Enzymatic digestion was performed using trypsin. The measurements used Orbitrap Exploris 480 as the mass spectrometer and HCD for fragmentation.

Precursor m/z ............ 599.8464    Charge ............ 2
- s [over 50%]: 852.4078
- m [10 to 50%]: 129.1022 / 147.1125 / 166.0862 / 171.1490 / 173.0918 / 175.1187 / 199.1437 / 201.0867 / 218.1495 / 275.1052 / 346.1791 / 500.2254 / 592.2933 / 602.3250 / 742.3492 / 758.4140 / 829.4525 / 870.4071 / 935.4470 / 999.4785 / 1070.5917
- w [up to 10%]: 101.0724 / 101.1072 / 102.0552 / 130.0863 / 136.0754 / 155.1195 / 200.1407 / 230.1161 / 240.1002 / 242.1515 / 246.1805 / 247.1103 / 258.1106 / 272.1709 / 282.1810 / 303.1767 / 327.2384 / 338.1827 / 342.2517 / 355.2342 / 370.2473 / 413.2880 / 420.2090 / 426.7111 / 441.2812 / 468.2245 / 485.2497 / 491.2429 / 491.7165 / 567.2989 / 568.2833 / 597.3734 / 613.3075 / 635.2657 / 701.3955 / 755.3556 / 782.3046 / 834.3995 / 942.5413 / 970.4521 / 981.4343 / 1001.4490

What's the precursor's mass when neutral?
First m/z − 1.00728, then × 2: 1197.678 Da.

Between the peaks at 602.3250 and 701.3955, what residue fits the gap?
Here the gap is 99.0705, a match for valine (V) with its residue mass of 99.0684.

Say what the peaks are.
y(1) +R 175.12, y(3) +AG 303.18, y(6) +AVE 602.33, y(7) +V 701.40, y(8) +G 758.41, y(9) +A 829.45, y(10) +L 942.54, y(12) +AG 1070.59, b(2) +KA 200.14, b(4) +GL 370.25, b(5) +A 441.28, b(7) +GV 597.37, a(1) 101.11, a(4) 342.25, a(5) 413.29, imm E 102.06

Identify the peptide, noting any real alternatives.
* KAGLAGVAVEAGR (confidence 0.99)
Probable second peptide in the scan: VVM[Oxidation]PYTASDAK [z=2] - y(1) 147.11, b(2) 199.14, y(2) 218.15, b(3) 346.18, y(4) 420.21, y(5) 491.24, y(6) 592.29, y(7) 755.36, y(8) 852.41